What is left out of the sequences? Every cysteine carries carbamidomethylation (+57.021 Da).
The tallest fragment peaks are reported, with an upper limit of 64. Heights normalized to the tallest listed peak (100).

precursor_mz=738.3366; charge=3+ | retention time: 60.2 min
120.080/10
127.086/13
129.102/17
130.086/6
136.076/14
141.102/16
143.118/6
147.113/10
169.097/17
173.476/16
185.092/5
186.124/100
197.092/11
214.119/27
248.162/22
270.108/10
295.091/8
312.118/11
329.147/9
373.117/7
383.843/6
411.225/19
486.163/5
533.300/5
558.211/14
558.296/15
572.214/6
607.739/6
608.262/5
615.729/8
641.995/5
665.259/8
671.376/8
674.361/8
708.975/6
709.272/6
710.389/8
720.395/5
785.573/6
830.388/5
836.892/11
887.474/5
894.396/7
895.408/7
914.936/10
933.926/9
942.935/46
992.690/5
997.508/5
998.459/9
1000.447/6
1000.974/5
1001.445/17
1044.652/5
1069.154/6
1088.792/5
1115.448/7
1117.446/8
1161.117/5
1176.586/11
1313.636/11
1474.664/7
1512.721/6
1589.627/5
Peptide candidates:
  NVDPDCAQHYQDVLFYTK [0.99]
Formula: C98H141N25O32S | Calculated monoisotopic mass: 2211.9895 Da | Mass error: -0.7 ppm | Share of listed intensity explained: 57% | Cleavages seen: 12 of 17 | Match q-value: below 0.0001
Fragment ions:
120.080/10 "imm. F"
127.086/13 "n/a"
129.102/17 "y1-18"
130.086/6 "y1-17"
136.076/14 "imm. Y"
141.102/16 "n/a"
143.118/6 "n/a"
147.113/10 "y1"
169.097/17 "n/a"
173.476/16 "n/a"
185.092/5 "n/a"
186.124/100 "a2"
197.092/11 "b2-17"
214.119/27 "b2"
248.162/22 "y2"
270.108/10 "n/a"
295.091/8 "n/a"
312.118/11 "b3-17"
329.147/9 "b3"
373.117/7 "int PDC"
383.843/6 "n/a"
411.225/19 "y3"
486.163/5 "n/a"
533.300/5 "n/a"
558.211/14 "n/a"
558.296/15 "y4"
572.214/6 "int PDCAQ"
607.739/6 "n/a"
608.262/5 "n/a"
615.729/8 "n/a"
641.995/5 "n/a"
665.259/8 "n/a"
671.376/8 "y5"
674.361/8 "n/a"
708.975/6 "n/a"
709.272/6 "int PDCAQH"
710.389/8 "n/a"
720.395/5 "n/a"
785.573/6 "n/a"
830.388/5 "n/a"
836.892/11 "y13^2"
887.474/5 "n/a"
894.396/7 "y14^2"
895.408/7 "n/a"
914.936/10 "n/a"
933.926/9 "y15-18^2"
942.935/46 "y15^2"
992.690/5 "n/a"
997.508/5 "n/a"
998.459/9 "n/a"
1000.447/6 "y16^2"
1000.974/5 "n/a"
1001.445/17 "n/a"
1044.652/5 "n/a"
1069.154/6 "n/a"
1088.792/5 "n/a"
1115.448/7 "n/a"
1117.446/8 "n/a"
1161.117/5 "n/a"
1176.586/11 "y9"
1313.636/11 "y10"
1474.664/7 "n/a"
1512.721/6 "y12"
1589.627/5 "n/a"

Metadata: The sample derives from Mus musculus. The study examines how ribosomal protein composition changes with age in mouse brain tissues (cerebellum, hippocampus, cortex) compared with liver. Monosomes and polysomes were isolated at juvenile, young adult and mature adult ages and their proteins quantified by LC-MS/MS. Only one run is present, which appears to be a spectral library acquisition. Recorded for this sample: strain: CD-1 IGS. The enzyme used for digestion was trypsin. The mass spectrometer was Orbitrap Fusion.